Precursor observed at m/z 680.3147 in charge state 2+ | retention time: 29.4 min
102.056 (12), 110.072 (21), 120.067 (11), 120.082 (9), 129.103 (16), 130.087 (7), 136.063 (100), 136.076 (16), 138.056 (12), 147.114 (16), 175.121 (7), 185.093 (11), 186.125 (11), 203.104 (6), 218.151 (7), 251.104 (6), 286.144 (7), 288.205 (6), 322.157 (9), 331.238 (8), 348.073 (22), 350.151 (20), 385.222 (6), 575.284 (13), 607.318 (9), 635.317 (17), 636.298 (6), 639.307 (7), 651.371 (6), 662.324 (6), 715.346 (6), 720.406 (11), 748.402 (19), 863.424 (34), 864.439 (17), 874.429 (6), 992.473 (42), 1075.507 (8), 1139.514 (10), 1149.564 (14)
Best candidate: RIDSYIDEM(ox)TT, 99%
Theoretical neutral mass: 1358.6024 Da
Backbone bonds with an ion: 7 of 10
Stretches of unproven order: R1-D3, S4-Y5
Marked peaks:
y1-H2O: 102.056
y1: 120.067
Imm-Y: 136.076
y2-H2O: 203.104
b3: 385.222
b5: 635.317
a6: 720.406
b6: 748.402
b7: 863.424
b8: 992.473
b9-CH4SO: 1075.507
b9: 1139.514

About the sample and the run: Organism(s): Saccharomyces cerevisiae. Conditions of this sample: material: mitochondria; genotype: fmp40 deletion; method: Orbitrap Exploris 480, DDA positive mode. The digest was prepared with trypsin. The method of fragmentation was HCD.